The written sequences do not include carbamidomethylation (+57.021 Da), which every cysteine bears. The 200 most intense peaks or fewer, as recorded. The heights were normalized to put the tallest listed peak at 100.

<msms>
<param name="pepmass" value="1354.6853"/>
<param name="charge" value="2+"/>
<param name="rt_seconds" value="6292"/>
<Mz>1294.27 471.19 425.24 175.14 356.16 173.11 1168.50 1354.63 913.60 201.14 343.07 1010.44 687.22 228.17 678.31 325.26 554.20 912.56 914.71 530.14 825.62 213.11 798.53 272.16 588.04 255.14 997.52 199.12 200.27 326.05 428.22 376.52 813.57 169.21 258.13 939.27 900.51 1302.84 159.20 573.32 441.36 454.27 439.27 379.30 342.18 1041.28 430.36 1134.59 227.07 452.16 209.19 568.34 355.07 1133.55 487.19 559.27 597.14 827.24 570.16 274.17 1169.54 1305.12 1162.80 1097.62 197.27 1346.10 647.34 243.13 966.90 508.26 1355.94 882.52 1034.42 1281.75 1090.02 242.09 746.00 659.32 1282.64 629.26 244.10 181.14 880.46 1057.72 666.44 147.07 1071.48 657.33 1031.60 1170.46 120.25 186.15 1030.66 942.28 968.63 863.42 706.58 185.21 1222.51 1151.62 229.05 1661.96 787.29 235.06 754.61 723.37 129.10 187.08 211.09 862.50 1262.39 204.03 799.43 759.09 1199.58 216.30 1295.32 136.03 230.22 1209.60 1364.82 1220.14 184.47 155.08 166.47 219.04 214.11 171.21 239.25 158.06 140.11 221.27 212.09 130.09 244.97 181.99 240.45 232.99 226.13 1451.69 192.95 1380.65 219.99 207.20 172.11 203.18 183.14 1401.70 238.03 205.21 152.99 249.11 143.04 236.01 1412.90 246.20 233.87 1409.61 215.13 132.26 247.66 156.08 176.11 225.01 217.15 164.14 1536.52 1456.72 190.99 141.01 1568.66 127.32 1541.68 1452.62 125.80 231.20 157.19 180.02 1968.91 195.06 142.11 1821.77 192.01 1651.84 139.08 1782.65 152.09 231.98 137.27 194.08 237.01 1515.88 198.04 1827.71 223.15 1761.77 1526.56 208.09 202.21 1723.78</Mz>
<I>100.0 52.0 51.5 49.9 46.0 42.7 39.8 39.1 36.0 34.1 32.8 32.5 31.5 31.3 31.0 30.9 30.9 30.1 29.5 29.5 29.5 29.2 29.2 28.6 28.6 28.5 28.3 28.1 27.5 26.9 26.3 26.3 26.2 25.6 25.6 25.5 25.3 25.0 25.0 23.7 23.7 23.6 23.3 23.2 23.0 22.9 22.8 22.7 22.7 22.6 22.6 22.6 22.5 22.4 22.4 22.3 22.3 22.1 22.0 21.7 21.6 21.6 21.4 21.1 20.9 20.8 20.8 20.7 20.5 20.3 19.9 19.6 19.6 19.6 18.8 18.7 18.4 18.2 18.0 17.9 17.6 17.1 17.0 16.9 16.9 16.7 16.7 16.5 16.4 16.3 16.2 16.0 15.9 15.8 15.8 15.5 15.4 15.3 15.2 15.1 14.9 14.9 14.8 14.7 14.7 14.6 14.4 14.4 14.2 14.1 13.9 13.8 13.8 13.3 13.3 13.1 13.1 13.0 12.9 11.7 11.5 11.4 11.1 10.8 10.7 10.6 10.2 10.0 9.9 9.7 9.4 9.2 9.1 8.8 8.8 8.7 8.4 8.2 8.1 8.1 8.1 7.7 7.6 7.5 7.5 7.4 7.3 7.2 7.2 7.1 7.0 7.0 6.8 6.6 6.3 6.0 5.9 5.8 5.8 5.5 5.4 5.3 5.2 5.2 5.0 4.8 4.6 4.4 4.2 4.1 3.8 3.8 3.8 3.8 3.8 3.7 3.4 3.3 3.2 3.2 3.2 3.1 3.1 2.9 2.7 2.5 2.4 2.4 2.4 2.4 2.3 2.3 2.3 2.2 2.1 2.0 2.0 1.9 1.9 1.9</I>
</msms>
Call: GEPTPEEMAALMAVLASAGGGPAEPVKK
Estimated probability: 90%
Mods: none; Molecular formula: C117H194N30O39S2; Error: -0.0 ppm; Explained intensity: 13%; Cleavages seen: 13 of 27; From protein: Acetyl-/propionyl-coenzyme A carboxylase AccE5 (MSMEI_1768, I7F9I8); Taxon: Mycolicibacterium smegmatis; Precursor neutral mass: 2707.356 Da; Order not shown by the fragments: G1-T4, P5-E7, M8-A9, A10-M12, G20-E24, P25-K27
Marked peaks: y4 (471.19) | y3-H2O (356.16) | y13 (1168.50) | y11 (1010.44) | y2-NH3 (258.13) | y10 (939.27) | y4-NH3 or a5 (454.27) | y13 M+1 (1169.54) | y24^2 (1162.80) | y12 (1097.62) | y9 (882.52) | y14 (1281.75) | y14 M+1 (1282.64) | y1 (147.07) | b9 (942.28) | y16 (1451.69) | y15 (1380.65) | b14-H2O (1409.61) | y16 M+1 (1452.62) | y21 (1968.91)

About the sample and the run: Sample organism: Mycolicibacterium smegmatis. The sample: material: whole cells; medium: Middlebrook 7H9; time: mid-exponential phase (OD600 0.8); genotype: nagA deletion mutant. Cleavage enzyme: trypsin. For these measurements the instrument was Orbitrap Fusion. The fragment scans are low resolution (about ±0.5 m/z).